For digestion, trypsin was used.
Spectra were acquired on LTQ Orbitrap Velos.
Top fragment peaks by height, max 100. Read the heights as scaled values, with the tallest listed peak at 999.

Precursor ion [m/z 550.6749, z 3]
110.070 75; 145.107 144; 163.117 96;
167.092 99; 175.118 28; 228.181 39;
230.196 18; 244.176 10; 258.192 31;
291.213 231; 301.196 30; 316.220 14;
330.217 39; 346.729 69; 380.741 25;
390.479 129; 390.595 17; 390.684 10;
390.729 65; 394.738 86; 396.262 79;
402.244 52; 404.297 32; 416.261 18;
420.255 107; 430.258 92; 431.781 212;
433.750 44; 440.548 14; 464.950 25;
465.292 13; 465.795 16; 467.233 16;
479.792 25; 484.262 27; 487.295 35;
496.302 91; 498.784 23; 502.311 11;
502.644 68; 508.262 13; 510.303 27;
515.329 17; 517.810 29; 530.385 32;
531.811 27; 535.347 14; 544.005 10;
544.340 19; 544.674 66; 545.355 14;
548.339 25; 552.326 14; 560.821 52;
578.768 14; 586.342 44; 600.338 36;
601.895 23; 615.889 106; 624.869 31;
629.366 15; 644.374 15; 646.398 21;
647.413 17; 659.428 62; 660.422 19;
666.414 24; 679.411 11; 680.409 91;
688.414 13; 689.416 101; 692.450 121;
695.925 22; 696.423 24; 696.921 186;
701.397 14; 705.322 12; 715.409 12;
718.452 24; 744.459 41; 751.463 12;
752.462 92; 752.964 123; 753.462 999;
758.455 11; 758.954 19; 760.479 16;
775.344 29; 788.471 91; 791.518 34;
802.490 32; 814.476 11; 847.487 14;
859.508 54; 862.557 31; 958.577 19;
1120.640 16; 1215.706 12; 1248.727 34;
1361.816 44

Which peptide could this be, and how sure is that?
[iTRAQ4plex]-IK[iTRAQ4plex]EEAVK[iTRAQ4plex]EK[iTRAQ4plex], probability 0.90

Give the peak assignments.
291.213 is y1, 420.255 is y2, 692.450 is y3, 346.729 is y3++, 791.518 is y4, 396.262 is y4++, 862.557 is y5, 431.781 is y5++, 496.302 is y6++, 1120.640 is y7, 560.821 is y7++, 696.921 is y8++, 464.950 is y8+++, 258.192 is b1, 530.385 is b2, 659.428 is b3, 330.217 is b3++, 788.471 is b4, 394.738 is b4++, 859.508 is b5, 430.258 is b5++, 958.577 is b6, 479.792 is b6++, 615.889 is b7++, 680.409 is b8++, 402.244 is y2-H2O, 487.295 is y6-H2O++, 688.414 is y8-NH3++, 230.196 is a1, 760.479 is a4, 544.674 is precursor-H2O+++, 145.107 is intact tag, 465.292 is y8+++ isotope, 660.422 is b3 isotope